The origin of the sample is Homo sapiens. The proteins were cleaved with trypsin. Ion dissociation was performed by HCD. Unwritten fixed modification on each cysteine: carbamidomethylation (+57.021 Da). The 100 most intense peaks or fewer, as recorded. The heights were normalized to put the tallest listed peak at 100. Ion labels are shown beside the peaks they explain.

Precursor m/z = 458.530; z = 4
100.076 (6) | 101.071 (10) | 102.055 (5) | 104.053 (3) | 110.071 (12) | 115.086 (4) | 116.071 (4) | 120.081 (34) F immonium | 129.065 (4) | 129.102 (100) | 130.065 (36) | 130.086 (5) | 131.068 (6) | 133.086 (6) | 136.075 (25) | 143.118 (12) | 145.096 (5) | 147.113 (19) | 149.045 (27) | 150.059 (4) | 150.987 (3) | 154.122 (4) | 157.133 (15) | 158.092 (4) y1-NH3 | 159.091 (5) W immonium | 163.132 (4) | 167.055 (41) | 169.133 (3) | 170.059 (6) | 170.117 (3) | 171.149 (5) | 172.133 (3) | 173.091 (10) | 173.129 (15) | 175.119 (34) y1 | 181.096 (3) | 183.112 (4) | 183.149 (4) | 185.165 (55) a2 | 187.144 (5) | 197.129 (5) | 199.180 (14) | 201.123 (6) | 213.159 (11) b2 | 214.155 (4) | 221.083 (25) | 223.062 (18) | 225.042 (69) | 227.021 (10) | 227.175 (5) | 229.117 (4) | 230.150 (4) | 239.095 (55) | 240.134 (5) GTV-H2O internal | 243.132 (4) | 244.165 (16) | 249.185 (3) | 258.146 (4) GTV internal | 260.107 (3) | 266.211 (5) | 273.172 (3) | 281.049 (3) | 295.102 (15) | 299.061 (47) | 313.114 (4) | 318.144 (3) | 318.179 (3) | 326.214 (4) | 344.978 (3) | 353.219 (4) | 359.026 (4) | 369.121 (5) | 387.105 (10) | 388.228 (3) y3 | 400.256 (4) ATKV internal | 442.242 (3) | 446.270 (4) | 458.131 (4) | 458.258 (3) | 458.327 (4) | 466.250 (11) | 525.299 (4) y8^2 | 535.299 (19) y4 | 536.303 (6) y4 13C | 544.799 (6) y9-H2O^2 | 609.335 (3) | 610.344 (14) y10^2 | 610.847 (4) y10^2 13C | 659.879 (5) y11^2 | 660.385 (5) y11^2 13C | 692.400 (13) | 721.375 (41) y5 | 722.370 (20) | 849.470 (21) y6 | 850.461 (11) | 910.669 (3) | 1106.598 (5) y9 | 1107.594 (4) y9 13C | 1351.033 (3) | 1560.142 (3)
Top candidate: VIATKVLGTVKWFNVR
P(correct): 0.50
Other candidates: VLATKVLGTVKWFNVR, 0.50
Neutral mass: 1830.091 Da